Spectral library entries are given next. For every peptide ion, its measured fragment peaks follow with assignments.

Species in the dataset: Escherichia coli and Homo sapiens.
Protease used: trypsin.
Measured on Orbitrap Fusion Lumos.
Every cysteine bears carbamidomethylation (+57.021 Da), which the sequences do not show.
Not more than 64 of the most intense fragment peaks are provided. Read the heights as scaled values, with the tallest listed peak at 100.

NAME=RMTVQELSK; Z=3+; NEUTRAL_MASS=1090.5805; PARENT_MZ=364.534
peak_mz	RelativeIntensity %	label
129.066	8
130.086	1	y1-NH3
147.113	2	y1
173.129	2
194.610	2
221.634	7
225.124	1
228.135	2	internal-VQ
229.634	1	y4-H2O^2
230.639	49
231.637	2
234.145	12	y2
235.632	15	b4-H2O^2
238.640	3	y4^2
241.083	2
244.144	1
244.637	5	b4^2
258.109	2	internal-QE
288.150	12	b2
293.664	14	y5-H2O^2
299.661	9	b5-H2O^2
302.669	49	y5^2
308.666	69	b5^2
342.149	1
347.185	1
347.230	21	y3
350.193	1
352.204	4	y6^2
352.528	8
352.859	15
354.167	1
355.223	4
371.187	22	b3-H2O
373.187	19	b6^2
389.198	48	b3
393.721	2	y7-H2O^2
394.217	1	y7-NH3^2
415.734	2
420.726	1	b7-H2O^2
421.225	2
429.730	10	b7^2
430.267	2
458.263	2	y4-H2O
464.241	1	b8-H2O^2
464.739	1	b8-H2O^2 M+1
470.255	2	b4-H2O
473.246	5	b8^2
473.748	6
476.273	97	y4
488.266	66	b4
490.265	2
504.267	3
505.294	6
546.299	3	precursor^2
546.800	3	precursor^2 M+1
586.320	5	y5-H2O
587.305	17	y5-NH3
598.315	1	b5-H2O
604.332	100	y5
616.326	8	b5
745.371	5	b6
842.533	1
898.507	1
Certainty: 99%